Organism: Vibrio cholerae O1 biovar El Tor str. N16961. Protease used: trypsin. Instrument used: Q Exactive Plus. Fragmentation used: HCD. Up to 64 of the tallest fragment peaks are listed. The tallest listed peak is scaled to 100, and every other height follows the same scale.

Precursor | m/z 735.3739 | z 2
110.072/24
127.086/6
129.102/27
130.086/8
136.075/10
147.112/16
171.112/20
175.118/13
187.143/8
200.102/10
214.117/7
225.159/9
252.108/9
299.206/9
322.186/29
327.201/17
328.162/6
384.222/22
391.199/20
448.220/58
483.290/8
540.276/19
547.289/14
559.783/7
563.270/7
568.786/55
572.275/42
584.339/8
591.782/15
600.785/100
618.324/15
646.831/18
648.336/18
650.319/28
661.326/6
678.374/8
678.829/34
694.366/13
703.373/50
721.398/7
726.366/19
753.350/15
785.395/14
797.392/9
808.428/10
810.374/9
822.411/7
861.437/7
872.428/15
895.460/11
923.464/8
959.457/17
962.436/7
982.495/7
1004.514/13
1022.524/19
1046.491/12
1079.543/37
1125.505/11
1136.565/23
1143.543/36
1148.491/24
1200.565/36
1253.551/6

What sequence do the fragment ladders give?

The 2+ precursor ion, m/z 735.3739, has neutral mass 1468.733 Da.

y ladder (C-terminus first), start = water + proton (19.018):
y1 147.112: +128.094 = K
y3 391.199: +244.087 = a gap consistent with D + E, or M(+15.99) + P
y4 448.220: +57.021 = G
y5 547.289: +99.069 = V
y6 648.336: +101.047 = T
y7 785.395: +137.059 = H
y8 872.428: +87.033 = S
y9 959.457: +87.029 = S
y10 1046.491: +87.034 = S
y11 1143.543: +97.052 = P
y12 1200.565: +57.022 = G
From the last y ion to the whole peptide (MH+): 269.18 = a gap consistent with L/I + R

Stepping through the b ions from the N-terminus, beginning from a proton (1.007):
b2 171.112: +170.105 = a gap consistent with A + V, or G + L/I
b 327.201: +156.089 = a gap consistent with R, or G + V
b 822.411: +495.210 = an unassigned stretch
b 1022.524: +200.113 = a gap consistent with L/I + S, or T + V
b 1079.543: +57.019 = G
MH+ minus water minus the last b ion: 372.19 = an unassigned stretch

Joining the ladders at b 171.112 and y 1200.565: 99.07 = V

What the steps support is <170.105>VGPSSSHTVG<244.087>K; they leave the rest open.

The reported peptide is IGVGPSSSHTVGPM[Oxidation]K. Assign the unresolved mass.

Gap 170.105 -> IG (170.106)
Gap 244.087 -> PM[Oxidation] (244.088)
Its calculated mass is 1468.734 Da, and the precursor gives 1468.733.

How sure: very high
Labelled peaks: imm H at 110.072, y1-H2O at 129.102, y1-NH3 at 130.086, y1 at 147.112, b2 at 171.112, int. GVG at 214.117, a4 at 299.206, b4 at 327.201, y4-CH4SO at 384.222, y3 at 391.199, y4 at 448.220, y5-CH4SO at 483.290, b12++ at 540.276, y5 at 547.289, y11-H2O++ at 563.270, y12-CH4SO++ at 568.786, y11++ at 572.275, y6-CH4SO at 584.339, y12-H2O++ at 591.782, y12++ at 600.785, y13-CH4SO++ at 618.324, y14-CH4SO++ at 646.831, y6 at 648.336, y13++ at 650.319, y14++ at 678.829, p-CH4SO++ at 703.373, y7-CH4SO at 721.398, p-H2O++ at 726.366, y7 at 785.395, y8-CH4SO at 808.428, b9 at 822.411, y8 at 872.428, y9-CH4SO at 895.460, y9 at 959.457, y10-CH4SO at 982.495, b11-H2O at 1004.514, b11 at 1022.524, y10 at 1046.491, b12 at 1079.543, y12-CH4SO at 1136.565, y11 at 1143.543, y12 at 1200.565